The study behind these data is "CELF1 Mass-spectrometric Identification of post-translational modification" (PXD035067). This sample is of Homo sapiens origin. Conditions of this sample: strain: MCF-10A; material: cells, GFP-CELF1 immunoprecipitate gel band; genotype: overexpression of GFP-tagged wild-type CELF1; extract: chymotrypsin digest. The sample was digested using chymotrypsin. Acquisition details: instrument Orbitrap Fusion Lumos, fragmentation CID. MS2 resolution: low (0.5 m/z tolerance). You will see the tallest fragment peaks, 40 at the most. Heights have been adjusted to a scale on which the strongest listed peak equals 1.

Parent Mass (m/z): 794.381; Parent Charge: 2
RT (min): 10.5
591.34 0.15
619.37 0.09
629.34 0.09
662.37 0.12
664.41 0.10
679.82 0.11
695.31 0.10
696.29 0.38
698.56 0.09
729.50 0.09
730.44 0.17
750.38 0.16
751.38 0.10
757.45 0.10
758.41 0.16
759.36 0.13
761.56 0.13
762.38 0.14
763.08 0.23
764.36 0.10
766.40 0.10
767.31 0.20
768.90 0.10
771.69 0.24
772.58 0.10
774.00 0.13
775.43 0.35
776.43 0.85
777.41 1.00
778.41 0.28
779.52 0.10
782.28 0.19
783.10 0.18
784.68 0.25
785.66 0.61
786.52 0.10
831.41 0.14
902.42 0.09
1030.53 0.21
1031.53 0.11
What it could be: {"TQQSIGAAGSQKEGPE": "60%", "another sequence or form": "40%"}
Observed mass: 1586.747 Da
Fragment ions: b8 = 757.45 | p-H2O++ = 785.66 | y8 = 831.41 | y9 = 902.42 | y11 = 1030.53 | y11 iso1 = 1031.53